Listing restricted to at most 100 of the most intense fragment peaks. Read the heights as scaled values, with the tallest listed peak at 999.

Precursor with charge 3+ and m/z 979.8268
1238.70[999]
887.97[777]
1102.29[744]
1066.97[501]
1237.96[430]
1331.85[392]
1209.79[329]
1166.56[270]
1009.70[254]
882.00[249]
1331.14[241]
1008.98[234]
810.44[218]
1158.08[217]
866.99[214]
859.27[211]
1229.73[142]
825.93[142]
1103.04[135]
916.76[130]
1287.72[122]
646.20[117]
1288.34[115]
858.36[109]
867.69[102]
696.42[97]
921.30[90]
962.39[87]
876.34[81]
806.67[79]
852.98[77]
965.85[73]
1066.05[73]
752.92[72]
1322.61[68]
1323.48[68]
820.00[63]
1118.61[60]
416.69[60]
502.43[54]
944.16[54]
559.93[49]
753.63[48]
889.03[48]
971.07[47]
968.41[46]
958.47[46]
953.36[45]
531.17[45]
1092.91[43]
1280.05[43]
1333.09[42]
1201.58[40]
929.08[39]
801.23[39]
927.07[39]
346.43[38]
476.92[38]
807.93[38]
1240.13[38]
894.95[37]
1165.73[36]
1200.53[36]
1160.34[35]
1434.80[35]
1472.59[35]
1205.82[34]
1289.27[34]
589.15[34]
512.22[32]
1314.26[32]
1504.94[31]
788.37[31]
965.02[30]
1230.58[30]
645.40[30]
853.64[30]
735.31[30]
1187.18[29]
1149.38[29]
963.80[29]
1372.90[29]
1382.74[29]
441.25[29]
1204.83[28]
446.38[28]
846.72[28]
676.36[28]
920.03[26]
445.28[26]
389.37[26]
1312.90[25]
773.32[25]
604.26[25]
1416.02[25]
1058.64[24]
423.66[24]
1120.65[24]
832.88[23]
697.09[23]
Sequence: YISVGSQADANVIDLTGDDK[TMT6plex]DDLQR
Match confidence: 99%
Also possible: none close
PTMs: a TMT 6/10/11-plex tag on K20 | Elemental formula: C121[13C]4H202N33[15N]O47 | Explained intensity: 48% | Cleavages seen: 15 of 24 | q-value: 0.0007 | Organism: Mus musculus | Precursor neutral mass: 2936.459 Da | Stretches of unproven order: Y1-I2, A10-N11, D14-L15, T16-D18, D19-K20, D22-R25
Marked peaks:
b4-H2O: 445.28
y4: 531.17
y5: 646.20
y10(2+): 696.42
b8-H2O: 788.37
y12(2+): 810.44
y21(3+): 825.93
y13(2+): 866.99
y23-H2O(3+): 882.00
y23(3+): 887.97
y14(2+): 916.76
b9: 921.30
y16(2+): 1008.98
y17(2+): 1066.97
y18(2+): 1102.29
y7: 1118.61
y19(2+): 1166.56
y20(2+): 1209.79
y21(2+): 1237.96
y22(2+): 1287.72
y23(2+): 1331.14

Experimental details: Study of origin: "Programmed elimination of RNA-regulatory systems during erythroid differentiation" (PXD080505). Organisms in this study: Homo sapiens and Mus musculus. Sorted reticulocytes lysed in urea, reduced/alkylated, chloroform-methanol precipitated, Trypsin/LysC digested, TMT labeled, pooled, basic pH reversed-phase fractionated (12 fractions), nanoLC on Accucore C18, Orbitrap Lumos/Ascend with FAIMS in SPS-MS3 mode. Conditions of this sample: material: sorted blood reticulocytes; method: TMT multiplexed, SPS-MS3 with FAIMS; fraction: BPRP fraction 06. The proteins were cleaved with trypsin. Fragmentation technique: CID. Fragment tolerance: 0.5 m/z.